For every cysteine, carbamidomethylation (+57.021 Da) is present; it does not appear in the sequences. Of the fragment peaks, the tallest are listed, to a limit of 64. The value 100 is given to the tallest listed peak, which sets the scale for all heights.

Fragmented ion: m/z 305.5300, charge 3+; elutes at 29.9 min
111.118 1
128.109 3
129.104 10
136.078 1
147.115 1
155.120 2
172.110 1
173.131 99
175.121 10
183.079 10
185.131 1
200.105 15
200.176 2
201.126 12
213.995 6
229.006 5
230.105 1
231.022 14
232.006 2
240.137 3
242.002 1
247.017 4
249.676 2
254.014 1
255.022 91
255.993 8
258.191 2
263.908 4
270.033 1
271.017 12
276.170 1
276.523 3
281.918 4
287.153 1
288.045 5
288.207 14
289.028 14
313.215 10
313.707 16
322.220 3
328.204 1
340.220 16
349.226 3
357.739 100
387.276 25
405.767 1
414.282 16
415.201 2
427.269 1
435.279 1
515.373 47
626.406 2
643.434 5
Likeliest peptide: SLAQKVLR [confident, 99%]
Modifications: none
Explained intensity: 61%
Protein match: Tetratricopeptide repeat protein 7A (TTC7A, Q9ULT0)
Protein positions: 796-803
Taxon: Homo sapiens
Precursor neutral mass: 913.568 Da
Order not fixed by the main ion series: none
Explained peaks: 357.739 (y6^2+), 173.131 (a2), 515.373 (y4), 387.276 (y3), 414.282 (y7^2+), 313.707 (y5-NH3^2+), 200.105 (internal AQ), 288.207 (y2), 201.126 (b2), 175.121 (y1), 643.434 (y5), 349.226 (y6-NH3^2+), 322.220 (y5^2+), 276.523 (y7^3+), 626.406 (y5-NH3), 249.676 (y4-NH3^2+), 258.191 (y4^2+), 185.131 (internal LA), 328.204 (internal AQK), 427.269 (internal AQKV), 405.767 (y7-NH3^2+), 172.110 (internal AQ-CO)

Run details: Taxonomy: Homo sapiens. Proteolytic enzyme: trypsin. Fragmentation was done with HCD.